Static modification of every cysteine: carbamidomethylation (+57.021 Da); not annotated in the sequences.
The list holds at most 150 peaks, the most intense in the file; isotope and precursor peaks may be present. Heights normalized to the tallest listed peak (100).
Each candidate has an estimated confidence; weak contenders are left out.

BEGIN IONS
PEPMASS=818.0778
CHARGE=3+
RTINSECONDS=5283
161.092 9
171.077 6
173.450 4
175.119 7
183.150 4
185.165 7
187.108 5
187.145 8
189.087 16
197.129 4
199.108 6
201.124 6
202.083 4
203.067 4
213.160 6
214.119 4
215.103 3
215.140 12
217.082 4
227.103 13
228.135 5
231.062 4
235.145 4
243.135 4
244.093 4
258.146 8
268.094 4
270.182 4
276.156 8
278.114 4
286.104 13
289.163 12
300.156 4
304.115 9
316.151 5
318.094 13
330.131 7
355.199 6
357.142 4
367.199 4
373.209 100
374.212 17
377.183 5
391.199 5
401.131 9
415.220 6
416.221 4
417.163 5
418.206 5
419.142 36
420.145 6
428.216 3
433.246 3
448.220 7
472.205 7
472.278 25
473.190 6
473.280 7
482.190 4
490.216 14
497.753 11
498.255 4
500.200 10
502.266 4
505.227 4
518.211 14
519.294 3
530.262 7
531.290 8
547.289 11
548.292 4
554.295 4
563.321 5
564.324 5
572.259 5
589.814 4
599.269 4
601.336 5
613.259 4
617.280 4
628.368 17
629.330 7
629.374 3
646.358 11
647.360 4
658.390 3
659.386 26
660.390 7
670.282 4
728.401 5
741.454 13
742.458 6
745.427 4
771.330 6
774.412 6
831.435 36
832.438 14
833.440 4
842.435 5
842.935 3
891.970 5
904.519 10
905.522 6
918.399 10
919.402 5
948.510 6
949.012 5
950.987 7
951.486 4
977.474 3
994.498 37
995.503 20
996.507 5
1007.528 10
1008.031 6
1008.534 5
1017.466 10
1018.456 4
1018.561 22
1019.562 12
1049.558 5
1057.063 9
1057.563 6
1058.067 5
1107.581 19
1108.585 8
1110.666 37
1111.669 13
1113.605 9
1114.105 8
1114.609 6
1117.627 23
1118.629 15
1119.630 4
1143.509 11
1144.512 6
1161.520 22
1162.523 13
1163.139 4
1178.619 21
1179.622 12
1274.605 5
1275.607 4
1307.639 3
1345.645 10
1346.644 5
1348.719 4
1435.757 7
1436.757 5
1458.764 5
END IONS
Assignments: 175.119 (y1); 289.163 (y2); 418.206 (y3); 531.290 (y4); 659.386 (y5); 774.412 (y6); 831.435 (y7); 994.498 (y8); 497.753 (y8²⁺); 1107.581 (y9); 554.295 (y9²⁺); 1178.619 (y10); 589.814 (y10²⁺); 646.358 (y11²⁺); 1348.719 (y12); 1435.757 (y13); 891.970 (y16²⁺); 217.082 (b2); 304.115 (b3); 613.259 (b6); 670.282 (b7); 771.330 (b8); 918.399 (b9); 1017.466 (b10); 1161.520 (b12); 1274.605 (b13); 1345.645 (b14); 977.474 (y8-NH3); 286.104 (b3-H2O); 357.142 (b4-H2O); 1143.509 (b12-H2O); 572.259 (b12-H2O²⁺); 189.087 (a2); 258.146 (SGI internal); 391.199 (FVSG internal); 498.255 (y8²⁺ M+1); 660.390 (y5 M+1); 832.438 (y7 M+1); 833.440 (y7 M+2); 919.402 (b9 M+1); 995.503 (y8 M+1); 996.507 (y8 M+2); 1108.585 (y9 M+1); 1144.512 (b12-H2O M+1); 1162.523 (b12 M+1); 1179.622 (y10 M+1); 1275.607 (b13 M+1); 1346.644 (b14 M+1); 1436.757 (y13 M+1)
Top hit: DTSATHGTFVSGIALYGDKLENR
Reliability: very strong
PTMs: none
Theoretical neutral mass: 2451.2030 Da
Precursor error: +3.5 ppm
Explained intensity: 36%
Organism: Fusobacterium nucleatum
Measured neutral mass: 2451.212 Da
Likely interfering peptide: TSDDVVNYLGVVPEK, charge 2, m/z 817.92; its peaks: 276.156 (y2); 373.209 (y3); 419.142 (b4); 472.278 (y4); 518.211 (b5); 617.280 (b6); 628.368 (y6); 741.454 (y7); 904.519 (y8); 1018.561 (y9); 1117.627 (y10)

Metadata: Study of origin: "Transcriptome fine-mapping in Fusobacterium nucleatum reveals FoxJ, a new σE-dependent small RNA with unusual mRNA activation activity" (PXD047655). The analysed material came from Fusobacterium nucleatum subsp. nucleatum ATCC 23726. Recorded for this sample: strain: ATCC 23726; material: cells; genome: NZ_CP028109.1. Peptides were generated by digestion with trypsin. Instrument and fragmentation method: Orbitrap Fusion, HCD.